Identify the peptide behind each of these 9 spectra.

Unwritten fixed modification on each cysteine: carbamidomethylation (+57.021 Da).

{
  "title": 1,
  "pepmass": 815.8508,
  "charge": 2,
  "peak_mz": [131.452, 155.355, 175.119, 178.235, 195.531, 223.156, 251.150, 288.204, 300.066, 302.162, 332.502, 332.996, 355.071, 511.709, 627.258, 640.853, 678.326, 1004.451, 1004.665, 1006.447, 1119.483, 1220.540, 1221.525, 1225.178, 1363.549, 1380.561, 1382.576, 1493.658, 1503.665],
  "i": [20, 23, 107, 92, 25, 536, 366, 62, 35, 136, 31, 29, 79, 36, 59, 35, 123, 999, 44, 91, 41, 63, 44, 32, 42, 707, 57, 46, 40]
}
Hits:
1) HICTDPNDCTELR [99%]
Mass error: -0.3 ppm
Bonds covered: 8 of 12
Protein match: NADH-cytochrome b5 reductase (LOC113508463, A0A7E5X2B7)
Order taken from the database: P6-D8, C9-E11
Identified fragments: 175.12: y1, 288.20: y2, 678.33: y5, 1004.45: y8, 1119.48: y9, 1220.54: y10, 1380.56: y11, 1493.66: y12, 251.15: b2, 627.26: b5, 1363.55: y11-NH3, 223.16: a2

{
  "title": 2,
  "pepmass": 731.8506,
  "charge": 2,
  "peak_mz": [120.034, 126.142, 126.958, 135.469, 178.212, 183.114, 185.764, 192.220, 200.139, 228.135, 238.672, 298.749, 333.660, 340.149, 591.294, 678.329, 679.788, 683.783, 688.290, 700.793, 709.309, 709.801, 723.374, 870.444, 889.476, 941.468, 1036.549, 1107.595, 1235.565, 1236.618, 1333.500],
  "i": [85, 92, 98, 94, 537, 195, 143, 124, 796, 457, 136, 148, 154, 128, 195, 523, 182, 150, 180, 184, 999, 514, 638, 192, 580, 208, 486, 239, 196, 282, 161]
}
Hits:
1) NLTEAQQSPTM[Oxidation]AR [90%]
Mass error: -1.1 ppm
Bonds covered: 3 of 12
Protein match: Late secretory pathway protein AVL9 homolog (LOC113501492, A0A7E5WE76)
Order taken from the database: N1-L2, T3-Q7, P9-R13
Identified fragments: 591.29: y5, 678.33: y6, 1235.57: y11, 228.14: b2, 870.44: y8-CH4SO, 200.14: a2

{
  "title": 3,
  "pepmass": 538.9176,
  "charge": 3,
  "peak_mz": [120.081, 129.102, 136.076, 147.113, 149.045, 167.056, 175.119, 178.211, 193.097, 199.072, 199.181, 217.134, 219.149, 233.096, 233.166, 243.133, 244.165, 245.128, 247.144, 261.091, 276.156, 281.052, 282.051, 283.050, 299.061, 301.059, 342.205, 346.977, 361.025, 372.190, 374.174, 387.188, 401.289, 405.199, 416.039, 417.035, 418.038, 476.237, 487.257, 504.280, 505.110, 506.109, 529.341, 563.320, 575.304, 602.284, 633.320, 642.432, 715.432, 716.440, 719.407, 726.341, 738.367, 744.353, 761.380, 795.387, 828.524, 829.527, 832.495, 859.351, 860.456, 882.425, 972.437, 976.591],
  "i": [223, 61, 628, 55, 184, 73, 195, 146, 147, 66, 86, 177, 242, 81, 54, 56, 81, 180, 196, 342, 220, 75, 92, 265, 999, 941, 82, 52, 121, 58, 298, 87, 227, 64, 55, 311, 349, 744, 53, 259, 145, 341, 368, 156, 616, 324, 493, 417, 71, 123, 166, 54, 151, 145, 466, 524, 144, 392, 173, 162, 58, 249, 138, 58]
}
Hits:
1) MELIDMSGYVAEEK [99%]
Mass error: -0.4 ppm
Bonds covered: 12 of 13
Order taken from the database: M1-E2
Identified fragments: 147.11: y1, 276.16: y2, 405.20: y3, 476.24: y4, 575.30: y5, 738.37: y6, 795.39: y7, 882.43: y8, 261.09: b2, 374.17: b3, 487.26: b4, 602.28: b5, 129.10: y1-H2O, 387.19: y3-H2O, 233.10: a2, 342.21: internal-LID, 136.08: immonium Y

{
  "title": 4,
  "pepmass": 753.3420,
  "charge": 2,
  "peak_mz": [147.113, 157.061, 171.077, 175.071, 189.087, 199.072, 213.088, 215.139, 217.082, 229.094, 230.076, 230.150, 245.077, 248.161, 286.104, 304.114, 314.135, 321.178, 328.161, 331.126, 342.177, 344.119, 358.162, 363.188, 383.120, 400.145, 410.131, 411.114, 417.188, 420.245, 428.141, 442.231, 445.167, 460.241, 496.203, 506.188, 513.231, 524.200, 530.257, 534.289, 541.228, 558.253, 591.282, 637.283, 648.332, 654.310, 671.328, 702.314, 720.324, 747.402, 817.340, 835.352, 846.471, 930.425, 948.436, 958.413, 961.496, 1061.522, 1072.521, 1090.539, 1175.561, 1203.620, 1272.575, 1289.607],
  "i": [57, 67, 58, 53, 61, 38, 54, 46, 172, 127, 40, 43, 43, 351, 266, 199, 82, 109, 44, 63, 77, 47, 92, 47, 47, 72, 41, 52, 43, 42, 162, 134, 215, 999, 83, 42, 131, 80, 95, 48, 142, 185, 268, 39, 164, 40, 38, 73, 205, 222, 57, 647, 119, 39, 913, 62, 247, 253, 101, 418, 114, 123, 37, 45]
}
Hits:
1) TDNNLLDEMPDTK [99%]
Mass error: -1.4 ppm
Bonds covered: 11 of 12
Order taken from the database: T1-D2
Identified fragments: 147.11: y1, 248.16: y2, 363.19: y3, 460.24: y4, 591.28: y5, 720.32: y6, 835.35: y7, 948.44: y8, 1061.52: y9, 1175.56: y10, 1289.61: y11, 217.08: b2, 331.13: b3, 445.17: b4, 558.25: b5, 230.15: y2-H2O, 442.23: y4-H2O, 702.31: y6-H2O, 817.34: y7-H2O, 930.43: y8-H2O, 1272.58: y11-NH3, 199.07: b2-H2O, 428.14: b4-NH3, 541.23: b5-NH3, 654.31: b6-NH3, 189.09: a2, 530.26: a5, 213.09: internal-PD, 229.09: internal-NN, 230.08: internal-DN, 245.08: internal-DE, 314.14: internal-PDT, 342.18: internal-NNL, 344.12: internal-DNN, 358.16: internal-LDE

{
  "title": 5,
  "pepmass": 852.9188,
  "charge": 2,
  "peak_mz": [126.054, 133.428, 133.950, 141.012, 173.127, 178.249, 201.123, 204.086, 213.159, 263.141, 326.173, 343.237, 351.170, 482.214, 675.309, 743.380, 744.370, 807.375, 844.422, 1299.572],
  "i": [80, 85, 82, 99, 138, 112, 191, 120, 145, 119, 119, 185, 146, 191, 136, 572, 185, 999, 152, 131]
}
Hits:
1) SLIDNNQIPVEMM[Oxidation]GK [85%]
2) SLIDNNQIPVEM[Oxidation]MGK [5%]
The site of the modification is ambiguous.
Mass error: +0.5 ppm
Bonds covered: 4 of 14
Protein match: Carnitine O-acetyltransferase (LOC113501564, A0A7E5WDR2)
Order taken from the database: S1-L2, I3-I8, P9-E11, M13-K15
Identified fragments (top candidate): 351.17: y3, 482.21: y4, 807.38: y7, 201.12: b2, 743.38: y7-CH4SO, 173.13: a2, 844.42: precursor-NH3++, 326.17: internal-PVE

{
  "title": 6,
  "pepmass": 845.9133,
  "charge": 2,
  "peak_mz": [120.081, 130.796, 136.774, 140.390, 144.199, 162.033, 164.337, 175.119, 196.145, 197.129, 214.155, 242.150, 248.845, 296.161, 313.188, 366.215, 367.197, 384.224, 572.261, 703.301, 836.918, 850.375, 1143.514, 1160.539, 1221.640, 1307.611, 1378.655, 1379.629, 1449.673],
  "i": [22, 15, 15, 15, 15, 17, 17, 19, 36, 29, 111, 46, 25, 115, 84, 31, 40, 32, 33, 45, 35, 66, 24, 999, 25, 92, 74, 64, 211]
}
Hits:
1) QLAAFPNVFMHMER [99%]
Mass error: +0.1 ppm
Bonds covered: 8 of 13
Order taken from the database: Q1-L2, P6-V8, H11-E13
Identified fragments: 175.12: y1, 572.26: y4, 703.30: y5, 850.38: y6, 1160.54: y9, 1307.61: y10, 1378.66: y11, 1449.67: y12, 242.15: b2, 313.19: b3, 384.22: b4, 1143.51: y9-NH3, 296.16: b3-NH3, 366.22: b4-H2O, 367.20: b4-NH3, 214.16: a2, 836.92: precursor-H2O++, 120.08: immonium F

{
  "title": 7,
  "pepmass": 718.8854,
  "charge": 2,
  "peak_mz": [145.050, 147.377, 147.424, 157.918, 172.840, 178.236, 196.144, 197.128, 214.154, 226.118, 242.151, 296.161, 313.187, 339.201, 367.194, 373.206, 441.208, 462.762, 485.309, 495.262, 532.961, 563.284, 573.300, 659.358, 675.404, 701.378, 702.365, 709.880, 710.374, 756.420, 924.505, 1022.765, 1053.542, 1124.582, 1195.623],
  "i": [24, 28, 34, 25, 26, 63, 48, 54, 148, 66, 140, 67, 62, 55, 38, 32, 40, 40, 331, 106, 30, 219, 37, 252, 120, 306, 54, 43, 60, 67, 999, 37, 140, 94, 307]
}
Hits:
1) QLAAEPAPHALYR [99%]
Mass error: -0.7 ppm
Bonds covered: 6 of 12
Order taken from the database: Q1-L2, P6-A7, H9-R13
Identified fragments: 659.36: y5, 756.42: y6, 924.51: y8, 462.76: y8++, 1053.54: y9, 1124.58: y10, 1195.62: y11, 242.15: b2, 313.19: b3, 296.16: b3-NH3, 367.19: b4-NH3, 495.26: b5-H2O, 214.15: a2, 709.88: precursor-H2O++, 710.37: precursor-NH3++

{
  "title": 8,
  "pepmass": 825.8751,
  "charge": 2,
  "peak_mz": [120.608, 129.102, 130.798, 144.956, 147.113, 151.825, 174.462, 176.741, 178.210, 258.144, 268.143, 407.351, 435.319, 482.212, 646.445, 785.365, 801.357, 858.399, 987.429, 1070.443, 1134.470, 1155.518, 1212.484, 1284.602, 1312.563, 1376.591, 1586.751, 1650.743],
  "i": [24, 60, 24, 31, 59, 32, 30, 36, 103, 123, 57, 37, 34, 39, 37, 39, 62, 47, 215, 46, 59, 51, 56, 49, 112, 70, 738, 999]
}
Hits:
1) [Gln->pyro-Glu]-QRPGSEYGEM[Oxidation]IEQK [90%]
Mass error: +0.1 ppm
Bonds covered: 7 of 13
Protein match: UMP-CMP kinase (LOC113505327, A0A7E5WT56)
Order taken from the database: Q1-R2, P3-Y7, I11-E12
Identified fragments: 147.11: y1, 268.14: b2, 801.36: b7, 858.40: b8, 987.43: b9, 1134.47: b10, 1376.59: b12, 129.10: y1-H2O, 258.14: y2-NH3

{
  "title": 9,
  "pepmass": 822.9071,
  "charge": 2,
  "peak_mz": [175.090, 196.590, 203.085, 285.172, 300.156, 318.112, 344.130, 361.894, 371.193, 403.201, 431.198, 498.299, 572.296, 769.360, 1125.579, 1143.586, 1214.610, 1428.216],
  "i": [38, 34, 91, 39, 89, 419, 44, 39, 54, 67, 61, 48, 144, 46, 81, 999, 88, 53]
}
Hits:
1) MADLAPSGTATMHTIK [90%]
Mass error: -0.9 ppm
Bonds covered: 5 of 15
Order taken from the database: M1-A2, P6-M12, H13-K16
Identified fragments: 498.30: y4, 1143.59: y11, 572.30: y11++, 1214.61: y12, 203.09: b2, 318.11: b3, 431.20: b4, 1125.58: y11-H2O, 175.09: a2, 403.20: a4, 300.16: internal-ADL, 371.19: internal-ADLA

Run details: Species in the dataset: Spodoptera frugiperda and Trichoplusia ni. Proteolysis was carried out with trypsin. Note that fragments of known charge are reported as if singly charged.